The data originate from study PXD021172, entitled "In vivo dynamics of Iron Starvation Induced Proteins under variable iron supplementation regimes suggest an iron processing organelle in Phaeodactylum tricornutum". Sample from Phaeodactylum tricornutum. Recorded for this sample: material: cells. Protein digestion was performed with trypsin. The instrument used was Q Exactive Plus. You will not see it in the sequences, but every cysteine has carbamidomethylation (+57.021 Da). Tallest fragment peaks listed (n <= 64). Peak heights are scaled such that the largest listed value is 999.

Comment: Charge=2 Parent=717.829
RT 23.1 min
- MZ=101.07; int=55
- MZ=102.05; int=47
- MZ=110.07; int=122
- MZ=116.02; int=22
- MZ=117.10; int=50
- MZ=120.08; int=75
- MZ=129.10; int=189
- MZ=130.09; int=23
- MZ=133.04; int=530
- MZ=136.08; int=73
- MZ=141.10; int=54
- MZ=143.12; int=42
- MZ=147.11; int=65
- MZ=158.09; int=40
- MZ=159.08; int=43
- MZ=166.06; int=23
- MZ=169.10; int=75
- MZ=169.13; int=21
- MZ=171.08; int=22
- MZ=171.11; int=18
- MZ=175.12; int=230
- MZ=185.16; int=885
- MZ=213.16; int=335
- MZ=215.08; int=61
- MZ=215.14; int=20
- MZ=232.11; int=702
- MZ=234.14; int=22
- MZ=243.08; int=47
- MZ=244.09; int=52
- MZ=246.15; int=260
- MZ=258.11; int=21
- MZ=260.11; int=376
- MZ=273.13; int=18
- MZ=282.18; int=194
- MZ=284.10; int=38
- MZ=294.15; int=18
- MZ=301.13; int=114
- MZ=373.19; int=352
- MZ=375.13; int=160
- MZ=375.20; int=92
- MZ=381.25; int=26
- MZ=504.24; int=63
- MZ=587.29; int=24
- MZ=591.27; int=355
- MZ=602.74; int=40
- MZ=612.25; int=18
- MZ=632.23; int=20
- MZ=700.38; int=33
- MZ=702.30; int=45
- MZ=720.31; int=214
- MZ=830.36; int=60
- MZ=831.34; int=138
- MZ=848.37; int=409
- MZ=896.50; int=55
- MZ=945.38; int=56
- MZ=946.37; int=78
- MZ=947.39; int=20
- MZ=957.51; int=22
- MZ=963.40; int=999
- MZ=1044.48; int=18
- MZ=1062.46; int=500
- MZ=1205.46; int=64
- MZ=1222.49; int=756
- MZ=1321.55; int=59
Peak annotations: 175.12: y1 +R, 246.15: y2 +A, 375.20: y3 +E, 504.24: y4 +E, 591.27: y5 +S, 720.31: y6 +E, 848.37: y7 +Q, 963.40: y8 +D, 1062.46: y9 +V, 1222.49: y10 +C, 213.16: b2 +IV, 373.19: b3 +C, 158.09: y1-NH3, 702.30: y6-H2O, 830.36: y7-H2O, 831.34: y7-NH3, 945.38: y8-H2O, 946.37: y8-NH3, 1205.46: y10-NH3, 602.74: y10-H2O^2, 185.16: a2, 232.11: int VC-CO, 244.09: int DQ, 258.11: int QE, 260.11: int VC, 375.13: int CVD, 101.07: immonium Q, 102.05: immonium E, 133.04: immonium C(cam)
Peptide call: IVCVDQESEEAR (99%)
PTMs: only the fixed ones
Formula: C57H95N17O24S
Bond coverage: 10 of 11
Source protein: Uncharacterized protein (PHATRDRAFT_48121, B7G621)
Residues: 1288-1299
Protein's organism: Phaeodactylum tricornutum
Measured neutral mass: 1433.643 Da